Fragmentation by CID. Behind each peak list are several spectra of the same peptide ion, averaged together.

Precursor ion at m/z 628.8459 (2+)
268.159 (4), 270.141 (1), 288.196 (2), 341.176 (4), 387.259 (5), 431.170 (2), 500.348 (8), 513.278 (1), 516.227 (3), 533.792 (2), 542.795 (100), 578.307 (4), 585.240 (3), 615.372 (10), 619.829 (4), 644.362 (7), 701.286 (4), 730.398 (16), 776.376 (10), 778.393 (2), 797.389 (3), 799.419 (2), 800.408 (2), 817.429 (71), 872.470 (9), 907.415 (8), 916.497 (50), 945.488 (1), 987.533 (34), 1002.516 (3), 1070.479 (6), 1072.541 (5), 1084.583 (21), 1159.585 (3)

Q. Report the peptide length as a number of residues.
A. 12 residues.

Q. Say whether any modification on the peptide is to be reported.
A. Negative.

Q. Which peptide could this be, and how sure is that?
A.
1. TAPAVSDDLVLR | secure

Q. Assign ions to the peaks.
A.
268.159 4 PAV internal
270.141 1 b3+
288.196 2 y2+
341.176 4 b4+
387.259 5 n/a
431.170 2 SDDL internal
500.348 8 y4+
513.278 1 n/a
516.227 3 n/a
533.792 2 y10-H2O++
542.795 100 y10++
578.307 4 n/a
585.240 3 PAVSDD internal
615.372 10 y5+
619.829 4 precursor-H2O++
644.362 7 n/a
701.286 4 n/a
730.398 16 y6+
776.376 10 n/a
778.393 2 n/a
797.389 3 n/a
799.419 2 y7-H2O+
800.408 2 y7-NH3+
817.429 71 y7+
872.470 9 n/a
907.415 8 n/a
916.497 50 y8+
945.488 1 n/a
987.533 34 y9+
1002.516 3 n/a
1070.479 6 n/a
1072.541 5 n/a
1084.583 21 y10+
1159.585 3 n/a

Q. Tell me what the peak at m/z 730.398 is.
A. m/z 730.398 = y6+; the last 6 residues (DDLVLR), charge 1+.